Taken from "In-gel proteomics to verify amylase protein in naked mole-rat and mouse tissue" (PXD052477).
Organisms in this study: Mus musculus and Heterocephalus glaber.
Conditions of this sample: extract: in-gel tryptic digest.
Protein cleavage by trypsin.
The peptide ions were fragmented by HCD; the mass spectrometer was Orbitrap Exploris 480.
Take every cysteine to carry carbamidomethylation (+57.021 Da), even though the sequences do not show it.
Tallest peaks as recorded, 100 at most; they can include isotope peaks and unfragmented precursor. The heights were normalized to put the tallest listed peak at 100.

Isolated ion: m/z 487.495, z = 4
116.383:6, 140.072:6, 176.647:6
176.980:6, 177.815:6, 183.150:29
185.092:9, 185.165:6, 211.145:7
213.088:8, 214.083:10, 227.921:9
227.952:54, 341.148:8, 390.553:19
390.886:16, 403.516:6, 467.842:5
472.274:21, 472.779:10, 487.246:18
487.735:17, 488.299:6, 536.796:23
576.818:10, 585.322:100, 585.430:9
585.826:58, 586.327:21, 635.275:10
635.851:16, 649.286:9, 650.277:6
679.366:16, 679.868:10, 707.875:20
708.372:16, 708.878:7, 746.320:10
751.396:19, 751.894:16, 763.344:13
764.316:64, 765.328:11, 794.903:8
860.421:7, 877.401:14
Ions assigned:
ion	m/z
b2-H2O	213.088
b4-H2O	341.148
y10^3	390.553
y10^3 13C	390.886
y8^2	472.274
y8^2 13C	472.779
y9^2	536.796
y10-NH3^2	576.818
y10^2	585.322
y10^2 13C	585.826
y10^2 13C2	586.327
y11^2	635.851
y12^2	679.366
y12^2 13C	679.868
y13^2	707.875
y13^2 13C	708.372
y13^2 13C2	708.878
y14^2	751.396
y14^2 13C	751.894
y15^2	794.903
Best candidate: ETAGSSGSTPEGREQLKGR, strong
PTMs: none | Calculated monoisotopic mass: 1945.9453 Da | Share of listed intensity explained: 54% | Protein match: Spermatogenesis-defective protein 39 homolog (Vipas39, Q8BGQ1) | Taxon: Mus musculus | Measured neutral mass: 1945.951 Da